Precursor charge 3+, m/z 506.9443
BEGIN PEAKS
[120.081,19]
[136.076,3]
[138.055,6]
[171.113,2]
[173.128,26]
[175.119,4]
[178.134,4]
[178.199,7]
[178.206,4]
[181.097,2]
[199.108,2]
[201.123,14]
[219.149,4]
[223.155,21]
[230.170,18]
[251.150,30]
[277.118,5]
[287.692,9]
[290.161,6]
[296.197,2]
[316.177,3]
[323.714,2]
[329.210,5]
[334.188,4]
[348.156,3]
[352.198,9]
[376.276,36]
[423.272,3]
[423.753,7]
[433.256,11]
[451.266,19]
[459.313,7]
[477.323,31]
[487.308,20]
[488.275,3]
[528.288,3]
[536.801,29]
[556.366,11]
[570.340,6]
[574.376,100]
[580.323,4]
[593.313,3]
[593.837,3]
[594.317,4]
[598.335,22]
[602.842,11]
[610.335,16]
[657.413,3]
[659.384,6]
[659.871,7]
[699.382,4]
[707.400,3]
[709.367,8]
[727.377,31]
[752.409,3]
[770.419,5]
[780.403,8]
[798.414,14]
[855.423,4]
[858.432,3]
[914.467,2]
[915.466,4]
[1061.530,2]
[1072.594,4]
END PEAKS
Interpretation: HLTVFEAM[+15.9949]PTK[+229.1629] (99%)
Modified residues: oxidation on M8 and a TMT 6/10/11-plex tag on K11
Elemental formula: C66[13C]4H112N15[15N]O19S
Theoretical neutral mass: 1517.8115 Da
Precursor error: -0.3 ppm
Share of listed intensity explained: 72%
Bond coverage: 9 of 10
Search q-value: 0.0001
Protein: Inhibitor of carbonic anhydrase (Inhca, Q9DBD0)
Location: 226-236
Neutral mass: 1517.811 Da
Order not fixed by the main ion series: H1-L2
Ions assigned: 120.081 is imm F, 171.113 is int(PT-CO), 173.128 is int(TV-CO), 181.097 is int(PT-H2O), 199.108 is int(PT), 201.123 is int(TV), 223.155 is a2, 230.170 is intact tag, 251.150 is b2, 277.118 is int(FE), 287.692 is y3 2+, 334.188 is b3-H2O, 348.156 is int(FEA), 352.198 is b3, 376.276 is y1, 423.272 is a4, 433.256 is b4-H2O, 451.266 is b4, 459.313 is y2-H2O, 477.323 is y2, 556.366 is y3-H2O, 570.340 is a5, 574.376 is y3, 580.323 is b5-H2O, 598.335 is b5, 657.413 is y4-CH4SO, 699.382 is a6, 709.367 is b6-H2O, 727.377 is b6, 770.419 is a7, 780.403 is b7-H2O, 798.414 is b7

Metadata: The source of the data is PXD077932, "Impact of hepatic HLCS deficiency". Derived from Mus musculus. The protease here was trypsin. Tandem mass spectra were obtained on Orbitrap Fusion Lumos by means of HCD fragmentation.